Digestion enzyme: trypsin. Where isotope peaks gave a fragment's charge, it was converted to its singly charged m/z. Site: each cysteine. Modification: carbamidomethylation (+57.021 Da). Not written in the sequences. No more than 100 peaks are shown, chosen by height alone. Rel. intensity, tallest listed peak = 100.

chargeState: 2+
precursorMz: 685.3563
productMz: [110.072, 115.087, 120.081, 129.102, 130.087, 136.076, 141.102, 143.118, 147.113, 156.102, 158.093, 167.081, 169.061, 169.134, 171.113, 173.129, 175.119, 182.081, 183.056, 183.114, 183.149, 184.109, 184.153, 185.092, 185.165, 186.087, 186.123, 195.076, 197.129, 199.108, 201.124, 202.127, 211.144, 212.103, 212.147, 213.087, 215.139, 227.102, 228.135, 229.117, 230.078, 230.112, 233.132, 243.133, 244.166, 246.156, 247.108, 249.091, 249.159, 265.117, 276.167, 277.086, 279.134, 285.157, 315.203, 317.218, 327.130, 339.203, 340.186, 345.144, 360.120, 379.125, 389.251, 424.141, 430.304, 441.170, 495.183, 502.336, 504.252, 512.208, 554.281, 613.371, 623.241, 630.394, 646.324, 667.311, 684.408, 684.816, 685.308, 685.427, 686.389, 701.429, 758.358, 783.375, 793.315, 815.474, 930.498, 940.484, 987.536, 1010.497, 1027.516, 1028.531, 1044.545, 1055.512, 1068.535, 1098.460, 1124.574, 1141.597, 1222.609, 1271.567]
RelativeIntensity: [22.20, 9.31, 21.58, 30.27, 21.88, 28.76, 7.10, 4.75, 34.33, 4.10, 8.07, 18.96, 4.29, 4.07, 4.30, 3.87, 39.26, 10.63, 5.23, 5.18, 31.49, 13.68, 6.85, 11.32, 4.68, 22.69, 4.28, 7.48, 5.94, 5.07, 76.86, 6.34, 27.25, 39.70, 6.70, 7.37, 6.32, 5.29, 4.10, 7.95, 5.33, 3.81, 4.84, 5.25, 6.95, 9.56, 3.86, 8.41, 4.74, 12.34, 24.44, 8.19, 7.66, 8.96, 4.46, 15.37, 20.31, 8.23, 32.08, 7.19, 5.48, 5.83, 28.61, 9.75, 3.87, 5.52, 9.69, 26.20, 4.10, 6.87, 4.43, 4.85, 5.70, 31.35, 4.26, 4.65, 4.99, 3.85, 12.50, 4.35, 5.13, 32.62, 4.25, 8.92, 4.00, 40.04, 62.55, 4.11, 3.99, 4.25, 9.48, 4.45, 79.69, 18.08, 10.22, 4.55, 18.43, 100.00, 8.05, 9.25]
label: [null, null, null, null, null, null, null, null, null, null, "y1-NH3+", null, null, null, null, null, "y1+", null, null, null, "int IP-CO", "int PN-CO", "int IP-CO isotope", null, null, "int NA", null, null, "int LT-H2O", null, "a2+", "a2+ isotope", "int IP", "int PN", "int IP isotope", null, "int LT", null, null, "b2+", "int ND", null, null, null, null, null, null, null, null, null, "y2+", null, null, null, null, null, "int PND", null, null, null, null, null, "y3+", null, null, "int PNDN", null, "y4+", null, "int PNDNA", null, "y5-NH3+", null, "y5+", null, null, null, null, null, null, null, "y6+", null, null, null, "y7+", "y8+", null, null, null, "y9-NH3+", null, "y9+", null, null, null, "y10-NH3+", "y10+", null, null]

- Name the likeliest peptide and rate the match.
  DIPNDNAQLLTR
Probability correct: 99%
Lower-ranked matches: -